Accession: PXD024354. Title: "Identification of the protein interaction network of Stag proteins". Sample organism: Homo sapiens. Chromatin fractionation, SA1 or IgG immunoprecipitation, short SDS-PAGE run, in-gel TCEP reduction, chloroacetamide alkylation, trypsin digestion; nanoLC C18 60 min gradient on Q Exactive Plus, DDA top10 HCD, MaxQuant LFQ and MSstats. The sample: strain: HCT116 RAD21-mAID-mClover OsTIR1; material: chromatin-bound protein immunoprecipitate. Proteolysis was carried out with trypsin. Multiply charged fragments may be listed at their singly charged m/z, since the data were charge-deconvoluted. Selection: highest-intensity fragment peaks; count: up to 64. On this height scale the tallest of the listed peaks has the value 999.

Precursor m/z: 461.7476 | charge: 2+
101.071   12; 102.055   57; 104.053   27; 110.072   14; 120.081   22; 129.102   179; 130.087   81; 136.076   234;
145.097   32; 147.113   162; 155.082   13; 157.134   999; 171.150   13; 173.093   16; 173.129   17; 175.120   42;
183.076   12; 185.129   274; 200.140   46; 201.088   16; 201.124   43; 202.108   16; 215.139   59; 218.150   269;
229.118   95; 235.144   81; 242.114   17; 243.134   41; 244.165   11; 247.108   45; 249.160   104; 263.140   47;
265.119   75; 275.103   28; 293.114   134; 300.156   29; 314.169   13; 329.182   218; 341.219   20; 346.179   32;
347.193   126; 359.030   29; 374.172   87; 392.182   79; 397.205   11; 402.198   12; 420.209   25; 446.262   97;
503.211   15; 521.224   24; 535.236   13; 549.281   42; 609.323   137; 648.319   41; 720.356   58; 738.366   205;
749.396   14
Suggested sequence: ALEYVEAK (prob. 99%)
Calculated monoisotopic mass: 921.4807 Da
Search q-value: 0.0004
Protein: Protein RRP5 homolog (PDCD11, Q14690)
Protein positions: 1858-1865
Peak annotations: 102.055 Imm-E, 129.102 y(1)-18, 130.087 y(1)-17, 136.076 Imm-Y, 147.113 y(1), 157.134 a(2), 173.093 internal EA-28, 183.076 internal EA-18, 185.129 b(2), 200.140 y(2)-18, 201.088 internal EA, 201.124 y(2)-17, 215.139 internal LE-28, 218.150 y(2), 229.118 internal VE, 235.144 internal YV-28, 243.134 internal LE, 263.140 internal YV, 265.119 internal EY-28, 275.103 internal EY-18, 293.114 internal EY, 300.156 internal VEA, 314.169 b(3), 329.182 y(3)-18, 347.193 y(3), 374.172 internal EYV-18, 392.182 internal EYV, 446.262 y(4), 521.224 internal EYVE, 609.323 y(5), 720.356 y(6)-18, 738.366 y(6)